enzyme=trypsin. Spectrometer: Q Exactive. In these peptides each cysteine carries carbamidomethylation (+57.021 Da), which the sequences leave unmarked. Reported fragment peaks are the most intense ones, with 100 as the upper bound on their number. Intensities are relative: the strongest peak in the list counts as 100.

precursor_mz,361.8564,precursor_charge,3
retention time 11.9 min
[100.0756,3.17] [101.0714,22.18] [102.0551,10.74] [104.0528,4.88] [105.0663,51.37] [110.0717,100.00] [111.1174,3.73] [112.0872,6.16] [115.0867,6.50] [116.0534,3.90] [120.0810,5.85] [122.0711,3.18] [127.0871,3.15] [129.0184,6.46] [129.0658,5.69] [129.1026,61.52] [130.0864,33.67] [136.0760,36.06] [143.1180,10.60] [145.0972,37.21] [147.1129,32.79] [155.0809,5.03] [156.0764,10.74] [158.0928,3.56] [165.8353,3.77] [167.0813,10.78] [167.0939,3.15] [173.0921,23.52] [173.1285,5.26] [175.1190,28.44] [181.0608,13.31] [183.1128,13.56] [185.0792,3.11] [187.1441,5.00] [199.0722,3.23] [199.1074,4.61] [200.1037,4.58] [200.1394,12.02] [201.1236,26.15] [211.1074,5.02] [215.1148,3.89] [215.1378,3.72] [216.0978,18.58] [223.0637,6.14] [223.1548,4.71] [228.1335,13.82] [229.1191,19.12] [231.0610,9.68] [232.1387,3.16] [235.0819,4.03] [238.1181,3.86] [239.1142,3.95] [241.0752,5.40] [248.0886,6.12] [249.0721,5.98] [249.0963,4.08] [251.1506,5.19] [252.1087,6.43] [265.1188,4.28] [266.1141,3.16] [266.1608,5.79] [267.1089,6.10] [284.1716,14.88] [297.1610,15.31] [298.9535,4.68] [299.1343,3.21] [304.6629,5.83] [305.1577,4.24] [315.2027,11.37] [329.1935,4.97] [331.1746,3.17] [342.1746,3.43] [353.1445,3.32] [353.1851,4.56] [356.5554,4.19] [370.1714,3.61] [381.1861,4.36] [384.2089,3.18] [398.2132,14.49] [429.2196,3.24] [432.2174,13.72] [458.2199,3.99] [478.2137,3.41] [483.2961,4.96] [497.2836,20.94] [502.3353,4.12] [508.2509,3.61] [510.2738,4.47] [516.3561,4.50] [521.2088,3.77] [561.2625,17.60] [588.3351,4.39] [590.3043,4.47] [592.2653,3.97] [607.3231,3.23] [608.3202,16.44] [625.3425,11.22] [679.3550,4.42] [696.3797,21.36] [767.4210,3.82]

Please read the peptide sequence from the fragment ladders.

The neutral mass is 1082.547 Da for the 3+ precursor at m/z 361.8564.

y ladder from the C-terminus, baseline water + proton = 19.018:
y1 147.1129: +128.0951 = K
y2 284.1716: +137.0587 = H
y3 398.2132: +114.0416 = N
y4 497.2836: +99.0704 = V
y5 625.3425: +128.0589 = Q
y6 696.3797: +71.0372 = A
y7 767.4210: +71.0413 = A
Step from the final y ion to the whole peptide (MH+): 316.13 = perhaps C(+57.02) + R (order unknown)

So far the sequence reads <gap 316.13>AAQVNHK, with masses in place of the unread parts.

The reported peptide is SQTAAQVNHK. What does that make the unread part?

Gap 316.13 -> SQT (316.138)
Its calculated mass is 1082.547 Da, and the precursor gives 1082.547.

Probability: 99%
Fragment ions:
110.0717  imm H
129.1026  y1-H2O+
130.0864  y1-NH3+
147.1129  y1+
101.0714  imm Q
696.3797  y6+
497.2836  y4+
216.0978  b2+
608.3202  y5-NH3+
284.1716  y2+
398.2132  y3+
625.3425  y5+
304.6629  y5-NH3++
266.1608  y2-H2O+
679.3550  y6-NH3+
381.1861  y3-NH3+
767.4210  y7+
370.1714  b4-H2O+
342.1746  int. QVN
199.0722  b2-NH3+
299.1343  b3-H2O+
384.2089  y7++